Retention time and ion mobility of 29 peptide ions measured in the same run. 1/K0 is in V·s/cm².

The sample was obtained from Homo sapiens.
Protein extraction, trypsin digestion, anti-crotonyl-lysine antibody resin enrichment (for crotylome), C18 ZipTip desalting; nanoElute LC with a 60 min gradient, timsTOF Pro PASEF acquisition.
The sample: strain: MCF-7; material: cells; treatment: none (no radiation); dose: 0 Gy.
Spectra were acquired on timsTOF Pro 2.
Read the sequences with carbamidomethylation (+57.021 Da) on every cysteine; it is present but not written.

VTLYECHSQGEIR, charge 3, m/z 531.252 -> 1/K0 0.833, RT 13.2 min
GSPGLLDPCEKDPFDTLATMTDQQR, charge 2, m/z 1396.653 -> 1/K0 1.348, RT 67.9 min
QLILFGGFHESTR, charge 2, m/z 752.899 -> 1/K0 1.074, RT 45.8 min
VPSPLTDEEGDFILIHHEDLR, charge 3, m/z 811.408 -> 1/K0 1.072, RT 55.8 min
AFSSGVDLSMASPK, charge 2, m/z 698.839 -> 1/K0 1.016, RT 37.4 min
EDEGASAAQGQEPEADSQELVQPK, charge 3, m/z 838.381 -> 1/K0 1.050, RT 24.6 min
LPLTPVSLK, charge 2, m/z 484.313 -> 1/K0 0.852, RT 39.2 min
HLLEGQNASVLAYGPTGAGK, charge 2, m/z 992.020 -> 1/K0 1.179, RT 33.7 min
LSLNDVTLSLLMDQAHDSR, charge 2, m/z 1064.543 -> 1/K0 1.319, RT 74.7 min
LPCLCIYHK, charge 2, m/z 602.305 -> 1/K0 0.910, RT 28.1 min
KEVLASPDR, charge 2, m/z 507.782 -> 1/K0 0.823, RT 3.7 min
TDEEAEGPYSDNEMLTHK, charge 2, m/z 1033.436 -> 1/K0 1.166, RT 19.7 min
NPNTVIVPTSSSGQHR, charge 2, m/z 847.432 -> 1/K0 1.134, RT 9.7 min
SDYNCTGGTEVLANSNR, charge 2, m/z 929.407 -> 1/K0 1.092, RT 17.1 min
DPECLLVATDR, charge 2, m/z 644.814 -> 1/K0 0.958, RT 34.9 min
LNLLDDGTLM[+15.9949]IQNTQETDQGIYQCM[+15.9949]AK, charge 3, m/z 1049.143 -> 1/K0 1.068, RT 66.3 min
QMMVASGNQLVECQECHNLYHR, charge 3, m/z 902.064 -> 1/K0 1.058, RT 28.8 min
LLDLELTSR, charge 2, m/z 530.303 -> 1/K0 0.886, RT 44.5 min
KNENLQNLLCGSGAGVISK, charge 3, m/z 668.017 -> 1/K0 0.874, RT 41.6 min
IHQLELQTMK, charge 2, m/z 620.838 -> 1/K0 0.940, RT 17.4 min
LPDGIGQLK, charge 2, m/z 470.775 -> 1/K0 0.820, RT 27.4 min
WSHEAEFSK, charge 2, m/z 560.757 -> 1/K0 0.889, RT 7.2 min
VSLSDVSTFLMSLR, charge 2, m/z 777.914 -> 1/K0 1.041, RT 86.1 min
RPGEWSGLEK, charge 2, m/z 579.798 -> 1/K0 0.903, RT 9.7 min
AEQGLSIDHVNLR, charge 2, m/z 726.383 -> 1/K0 1.021, RT 27.4 min
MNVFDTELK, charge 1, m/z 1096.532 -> 1/K0 1.254, RT 37.9 min
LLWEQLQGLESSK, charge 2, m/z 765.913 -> 1/K0 1.033, RT 60.9 min
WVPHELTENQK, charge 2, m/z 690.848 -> 1/K0 0.994, RT 13.8 min
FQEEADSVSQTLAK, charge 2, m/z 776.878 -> 1/K0 1.055, RT 24.6 min